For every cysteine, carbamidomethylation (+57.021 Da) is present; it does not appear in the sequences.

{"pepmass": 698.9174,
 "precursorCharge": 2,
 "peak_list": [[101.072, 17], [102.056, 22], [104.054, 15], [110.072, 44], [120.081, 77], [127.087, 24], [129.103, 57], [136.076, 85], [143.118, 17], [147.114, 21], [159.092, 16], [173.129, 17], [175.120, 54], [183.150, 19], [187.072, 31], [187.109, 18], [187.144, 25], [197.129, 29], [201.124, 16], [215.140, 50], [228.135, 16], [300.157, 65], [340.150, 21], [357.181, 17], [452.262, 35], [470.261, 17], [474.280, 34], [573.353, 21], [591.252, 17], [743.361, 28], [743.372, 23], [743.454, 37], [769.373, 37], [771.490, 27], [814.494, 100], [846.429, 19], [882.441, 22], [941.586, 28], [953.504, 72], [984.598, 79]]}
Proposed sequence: GEILGIAGLVGAK[Carbamyl]R
Conf.: probable
Modified residues: carbamylation on K13
Formula: C61H109N19O18
Theoretical neutral mass: 1395.8198 Da
Observed mass: 1395.820 Da
Residues the ladder does not order: G1-E2, G8-L9, G11-K13
Interpreted peaks:
m/z 102.06: imm. E
m/z 175.12: y1
m/z 187.07: b2
m/z 228.14: int(VGA)
m/z 300.16: b3
m/z 470.26: b5
m/z 474.28: y4
m/z 573.35: y5
m/z 743.45: y7
m/z 814.49: y8
m/z 984.60: y10

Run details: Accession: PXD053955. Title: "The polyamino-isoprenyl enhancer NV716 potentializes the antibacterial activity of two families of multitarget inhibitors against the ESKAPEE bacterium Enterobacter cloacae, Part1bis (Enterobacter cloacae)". Sample organism: Enterobacter cloacae. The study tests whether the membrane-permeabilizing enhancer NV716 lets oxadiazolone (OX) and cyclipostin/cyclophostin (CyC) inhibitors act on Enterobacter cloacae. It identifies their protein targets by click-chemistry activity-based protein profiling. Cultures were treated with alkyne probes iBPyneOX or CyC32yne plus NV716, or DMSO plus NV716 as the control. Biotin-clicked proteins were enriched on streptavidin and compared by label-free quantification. Experimental condition: strain: ATCC 23355; material: cell lysate; extract: streptavidin enrichment of click-labelled proteins. The digest was prepared with trypsin. Spectra from Q Exactive Plus. Fragment peaks have been charge-reduced to 1+ wherever their charge could be determined.